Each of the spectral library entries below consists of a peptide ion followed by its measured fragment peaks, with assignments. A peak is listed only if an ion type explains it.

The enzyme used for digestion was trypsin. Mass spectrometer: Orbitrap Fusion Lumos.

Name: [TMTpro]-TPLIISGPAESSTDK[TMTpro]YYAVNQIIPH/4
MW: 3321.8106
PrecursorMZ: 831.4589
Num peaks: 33
156.076 18 y1+
235.119 25 y2-H2O+
243.108 6 int. NQ
253.129 56 y2+
298.139 7 int. PAE
305.213 5 cleaved tag
313.150 3 int. SGPA
355.161 3 int. GPAE
356.192 6 int. NQI
366.213 9 y3+
406.261 36 b1+
588.403 8 a3+
598.388 1 b3-H2O+
616.398 87 b3+
649.381 2 int. TDK[TMTpro]
701.487 8 a4+
721.398 3 y6+
729.482 100 b4+
736.416 2 int. STDK[TMTpro]
842.565 19 b5+
891.506 4 y8+
929.601 10 b6+
933.504 3 y13++
968.612 6 b7-H2O+
986.620 15 b7+
1020.540 3 y15++
1054.567 3 y9+
1085.068 2 y16++
1120.571 4 y17++
1169.102 3 y18++
1197.616 2 y19++
1241.133 2 y20++
1252.181 1 b18++
Probability: 0.99

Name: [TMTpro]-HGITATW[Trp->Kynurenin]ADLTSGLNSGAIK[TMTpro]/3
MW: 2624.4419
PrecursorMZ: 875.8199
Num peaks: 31
305.215 12 cleaved tag
348.211 16 b4-H2O++
357.215 6 b4++
383.728 8 b5-H2O++
392.733 11 b5++
414.281 7 a1+
434.253 13 b6-H2O++
442.272 31 b1+
443.260 10 b6++
451.318 100 y1+
499.294 14 b2+
529.290 8 b7-H2O++
529.792 8 b7-H2O++ isotope
538.294 28 b7++
538.799 29 b7++ isotope
564.401 53 y2+
573.813 15 b8++
612.380 38 b3+
622.320 17 b9-H2O++
631.326 41 b9++
692.458 30 y4+
713.424 18 b4+
738.393 9 b11++
779.494 35 y5+
784.463 16 b5+
867.501 11 b6-H2O+
885.506 17 b6+
893.537 36 y6+
1063.638 10 y8+
1261.648 15 b9+
1262.653 19 b9+ isotope
Probability: 0.90

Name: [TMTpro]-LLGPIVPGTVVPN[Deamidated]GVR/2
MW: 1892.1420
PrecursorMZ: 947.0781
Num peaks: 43
175.118 7 y1+
211.144 1 int. PI
274.187 1 y2+
305.214 11 cleaved tag
314.182 2 y3-NH3+
331.208 100 y3+
355.197 3 int. VPGT
390.303 21 a1+
418.298 70 b1+
428.223 5 y4-H2O+
429.208 2 y4-NH3+
446.235 9 y4+
454.266 6 int. PGTVV
503.386 5 a2+
526.262 8 y5-NH3+
531.382 42 b2+
543.288 23 y5+
588.404 28 b3+
642.359 2 y6+
685.456 2 b4+
741.422 2 y7+
770.546 9 a5+
798.540 22 b5+
842.469 1 y8+
869.614 5 a6+
897.608 35 b6+
899.499 1 y9+
938.569 4 precursor-NH3++
979.523 2 y10-NH3+
996.545 30 y10+
997.548 34 y10+ isotope
1095.613 6 y11+
1096.615 8 y11+ isotope
1208.703 2 y12+
1251.801 2 b10+
1252.803 2 b10+ isotope
1305.749 11 y13+
1344.762 1 y14-H2O+
1350.862 2 b11+
1362.772 18 y14+
1458.836 1 y15-NH3+
1475.854 10 y15+
1562.941 2 b13+
Probability: 0.99